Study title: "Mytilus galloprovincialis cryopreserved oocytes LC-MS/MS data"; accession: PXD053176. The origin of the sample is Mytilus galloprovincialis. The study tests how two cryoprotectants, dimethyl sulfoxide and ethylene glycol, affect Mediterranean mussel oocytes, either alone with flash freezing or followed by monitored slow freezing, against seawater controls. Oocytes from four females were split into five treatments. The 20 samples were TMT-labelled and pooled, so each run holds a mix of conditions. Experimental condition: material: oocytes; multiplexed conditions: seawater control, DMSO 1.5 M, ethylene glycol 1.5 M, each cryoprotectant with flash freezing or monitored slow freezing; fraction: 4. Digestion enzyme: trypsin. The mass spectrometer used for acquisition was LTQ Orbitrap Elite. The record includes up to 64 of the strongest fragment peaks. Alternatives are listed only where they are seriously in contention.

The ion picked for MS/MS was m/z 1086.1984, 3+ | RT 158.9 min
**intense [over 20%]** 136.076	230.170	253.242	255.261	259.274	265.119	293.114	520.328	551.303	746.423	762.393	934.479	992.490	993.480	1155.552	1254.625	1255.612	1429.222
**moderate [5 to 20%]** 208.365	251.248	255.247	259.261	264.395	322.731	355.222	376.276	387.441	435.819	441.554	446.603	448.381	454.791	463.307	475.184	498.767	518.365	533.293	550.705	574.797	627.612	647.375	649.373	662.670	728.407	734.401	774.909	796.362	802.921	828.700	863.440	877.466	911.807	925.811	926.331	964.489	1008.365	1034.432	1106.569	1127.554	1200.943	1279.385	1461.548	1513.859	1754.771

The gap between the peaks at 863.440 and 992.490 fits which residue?
A residue mass of 129.043, that of glutamate (E), matches the observed gap of 129.050.

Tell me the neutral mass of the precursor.
3255.573 Da = 3 × (m/z − 1.00728).

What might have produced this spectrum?
(+229.16)-AYSPNTEYVYEYEAQLATGMPEGSK(+229.16) (0.99)

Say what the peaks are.
136.076 (imm. Y), 230.170 (cleaved tag), 265.119 (internal EY-CO), 293.114 (internal EY), 376.276 (y1), 463.307 (y2), 520.328 (y3), 533.293 (b3-H2O), 551.303 (b3), 649.373 (y4), 728.407 (y5-H2O), 734.401 (a5), 746.423 (y5), 762.393 (b5), 863.440 (b6), 877.466 (y6), 934.479 (y7), 964.489 (a7), 992.490 (b7), 993.480 (y16-NH3++), 1106.569 (y9), 1127.554 (a8), 1155.552 (b8), 1254.625 (b9)

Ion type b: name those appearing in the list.
b3, b5, b6, b7, b8 and b9.

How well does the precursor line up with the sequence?
Against the calculated m/z of 1086.1969, the error is +1.4 ppm.

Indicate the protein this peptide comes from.
Vitellogenin (MGAL_10B083961, A0A8B6F3S5), residues 23 to 47.

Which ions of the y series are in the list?
y1, y2, y3, y4, y5, y6, y7 and y9.